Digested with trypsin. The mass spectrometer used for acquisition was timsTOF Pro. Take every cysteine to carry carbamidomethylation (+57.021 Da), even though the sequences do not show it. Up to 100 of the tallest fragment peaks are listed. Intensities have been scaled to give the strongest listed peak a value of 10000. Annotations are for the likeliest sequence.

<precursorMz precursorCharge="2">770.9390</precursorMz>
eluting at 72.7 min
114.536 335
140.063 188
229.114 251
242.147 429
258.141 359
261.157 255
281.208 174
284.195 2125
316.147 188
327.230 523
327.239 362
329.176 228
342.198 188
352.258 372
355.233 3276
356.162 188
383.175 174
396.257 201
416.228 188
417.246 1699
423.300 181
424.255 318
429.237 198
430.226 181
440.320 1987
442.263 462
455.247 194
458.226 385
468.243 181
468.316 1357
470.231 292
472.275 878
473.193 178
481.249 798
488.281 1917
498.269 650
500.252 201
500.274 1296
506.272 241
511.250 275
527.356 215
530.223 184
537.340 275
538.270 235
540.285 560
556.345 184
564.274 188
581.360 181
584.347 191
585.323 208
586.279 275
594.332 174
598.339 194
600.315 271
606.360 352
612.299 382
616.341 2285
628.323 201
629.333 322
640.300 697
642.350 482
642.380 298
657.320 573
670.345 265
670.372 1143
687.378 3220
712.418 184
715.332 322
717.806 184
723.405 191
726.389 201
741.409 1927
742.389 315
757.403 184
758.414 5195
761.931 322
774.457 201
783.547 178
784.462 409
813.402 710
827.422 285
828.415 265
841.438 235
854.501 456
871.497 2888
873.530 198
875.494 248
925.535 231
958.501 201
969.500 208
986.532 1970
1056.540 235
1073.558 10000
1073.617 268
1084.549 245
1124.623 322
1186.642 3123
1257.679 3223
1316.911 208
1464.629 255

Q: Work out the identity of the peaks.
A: 1073.56 is y_11, 758.41 is y_8, 355.23 is b_4, 1257.68 is y_13, 687.38 is y_7, 1186.64 is y_12, 871.50 is y_9, 616.34 is y_6, 284.20 is b_3, 440.32 is a_5, 986.53 is y_10, 488.28 is y_5, 417.25 is y_4, 468.32 is b_5, 670.37 is b_7, 854.50 is b_9, 327.24 is a_4, 761.93 is p-H2O²⁺, 1124.62 is b_12, 642.38 is a_7, 537.34 is b_6-H2O, 670.35 is y_7-NH3, 261.16 is y_2, 1056.54 is y_11-NH3, 925.54 is b_10, 969.50 is y_10-NH3, 429.24 is internal LSDI, 316.15 is internal LSD

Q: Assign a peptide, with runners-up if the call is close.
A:
1) GIIALSDIAAQAGVNK - very high, 99%

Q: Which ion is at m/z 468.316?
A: Peak at m/z 468.316, assigned b_5: the first 5 residues (GIIAL), charge 1+.